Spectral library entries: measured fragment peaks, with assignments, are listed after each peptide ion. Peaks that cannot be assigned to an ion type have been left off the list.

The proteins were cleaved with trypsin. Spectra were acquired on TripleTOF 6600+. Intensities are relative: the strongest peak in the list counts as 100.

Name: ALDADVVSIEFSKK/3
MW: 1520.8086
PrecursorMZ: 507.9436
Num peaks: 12
120.078 18 imm. F
129.101 69 y1-18
157.133 82 a2
185.125 47 b2
302.096 53 internal DAD
518.813 24 y9^2
576.317 24 y10^2
638.343 19 y5
669.357 44 y12^2
838.471 100 y7
937.531 85 y8
1222.652 18 y11
Estimated probability: 99%

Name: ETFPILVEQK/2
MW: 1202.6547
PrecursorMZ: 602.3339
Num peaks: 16
120.080 25 imm. F
147.110 7 y1
203.101 10 a2
213.088 20 b2-18
258.144 7 y2-17
360.156 17 b3-18
404.208 7 y3
413.752 32 y7^2
457.203 10 b4-18
487.290 17 y8^2
503.278 17 y4
616.370 32 y5
729.442 12 y6
782.443 12 b7-18
826.509 100 y7
973.569 15 y8
Estimated probability: 99%

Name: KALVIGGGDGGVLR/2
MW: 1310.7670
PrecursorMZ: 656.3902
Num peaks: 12
313.217 25 b3
412.290 56 b4
501.314 50 y5
525.375 50 b5
730.383 25 y8
769.383 50 y9-18
787.406 100 y9
811.466 25 b9
900.487 82 y10
999.567 25 y11
1112.634 38 y12
1183.661 31 y13
Estimated probability: 99%